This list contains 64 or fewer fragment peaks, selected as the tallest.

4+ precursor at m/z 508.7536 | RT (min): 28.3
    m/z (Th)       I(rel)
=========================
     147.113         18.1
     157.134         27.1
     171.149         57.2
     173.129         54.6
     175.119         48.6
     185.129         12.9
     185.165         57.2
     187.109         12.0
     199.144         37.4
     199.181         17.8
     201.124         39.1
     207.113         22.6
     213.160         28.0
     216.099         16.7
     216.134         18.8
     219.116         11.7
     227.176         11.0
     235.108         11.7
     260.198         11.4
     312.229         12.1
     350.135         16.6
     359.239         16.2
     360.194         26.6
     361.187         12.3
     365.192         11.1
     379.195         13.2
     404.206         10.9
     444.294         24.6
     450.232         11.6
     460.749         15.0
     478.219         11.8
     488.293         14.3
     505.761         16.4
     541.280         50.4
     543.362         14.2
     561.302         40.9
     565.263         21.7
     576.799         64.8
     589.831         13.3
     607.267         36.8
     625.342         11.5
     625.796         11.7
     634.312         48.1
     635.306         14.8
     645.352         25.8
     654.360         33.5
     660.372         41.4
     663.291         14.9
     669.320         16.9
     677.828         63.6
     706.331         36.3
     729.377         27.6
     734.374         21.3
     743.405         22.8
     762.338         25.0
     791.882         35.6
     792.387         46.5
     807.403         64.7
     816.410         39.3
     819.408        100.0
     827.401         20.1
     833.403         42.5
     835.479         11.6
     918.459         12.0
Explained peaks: 175.119 -> y1 | 216.134 -> b2 | 350.135 -> internal YAD | 359.239 -> y3 | 361.187 -> y9 3+ | 379.195 -> b3 | 450.232 -> b4 | 505.761 -> y8 2+ | 541.280 -> y9 2+ | 565.263 -> b5 | 576.799 -> y10 2+ | 625.342 -> y5 | 625.796 -> y11-NH3 2+ | 634.312 -> y11 2+ | 669.320 -> y12-NH3 2+ | 677.828 -> y12 2+ | 734.374 -> y13 2+ | 791.882 -> y14 2+ | 792.387 -> y14 2+ iso1 | 827.401 -> y15 2+
Assignment: SKYADLSDAANRN(deam)HEALR (toss-up, 55%); or SKYADLSDAAN(deam)RNHEALR (toss-up, 45%)
Localization is not certain.

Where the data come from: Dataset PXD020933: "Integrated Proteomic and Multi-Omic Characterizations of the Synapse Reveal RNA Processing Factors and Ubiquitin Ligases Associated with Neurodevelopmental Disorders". Organisms in this study: Homo sapiens and Mus musculus. Conditions of this sample: strain: hiPSC-derived induced neurons; material: induced neurons; time: 3 weeks; extract: postsynaptic density fraction. Digest: trypsin. Instrument = Q Exactive; fragmentation = HCD.